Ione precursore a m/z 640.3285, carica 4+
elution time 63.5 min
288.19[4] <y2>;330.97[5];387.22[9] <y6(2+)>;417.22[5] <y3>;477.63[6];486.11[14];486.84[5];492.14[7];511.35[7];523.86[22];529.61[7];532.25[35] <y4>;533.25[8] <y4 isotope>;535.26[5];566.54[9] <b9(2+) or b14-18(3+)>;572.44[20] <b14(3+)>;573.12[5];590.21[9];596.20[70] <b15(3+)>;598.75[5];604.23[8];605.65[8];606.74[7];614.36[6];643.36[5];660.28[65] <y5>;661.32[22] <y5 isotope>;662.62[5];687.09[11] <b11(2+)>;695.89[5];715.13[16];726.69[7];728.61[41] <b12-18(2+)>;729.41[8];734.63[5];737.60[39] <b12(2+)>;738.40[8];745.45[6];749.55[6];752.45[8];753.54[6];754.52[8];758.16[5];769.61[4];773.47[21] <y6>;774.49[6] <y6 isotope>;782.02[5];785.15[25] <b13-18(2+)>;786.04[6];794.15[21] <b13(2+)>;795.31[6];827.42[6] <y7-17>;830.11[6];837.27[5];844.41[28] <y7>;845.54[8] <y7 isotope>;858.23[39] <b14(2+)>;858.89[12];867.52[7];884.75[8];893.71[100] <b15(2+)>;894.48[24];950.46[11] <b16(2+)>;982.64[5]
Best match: VSH(+57.02)EENQHLQLTIQALQDELR - 0.25; else VSHEENQH(+57.02)LQLTIQALQDELR - 0.20; else VSHE(+57.02)ENQHLQLTIQALQDELR - 0.10; else VSHEE(+57.02)NQHLQLTIQALQDELR - 0.10
Positional isomers that this scan does not fully resolve.
Neutral mass: 2557.285 Da

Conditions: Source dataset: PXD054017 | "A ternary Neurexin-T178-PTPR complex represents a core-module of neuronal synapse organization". Species listed for the study: Mus musculus and Rattus norvegicus. Recorded for this sample: material: brain membrane fraction; treatment: affinity purification with anti-RTN4R; method: Orbitrap Elite, CID top10. Proteins were subjected to digestion with trypsin. Fragment masses are of low resolution, good to about 0.5 m/z.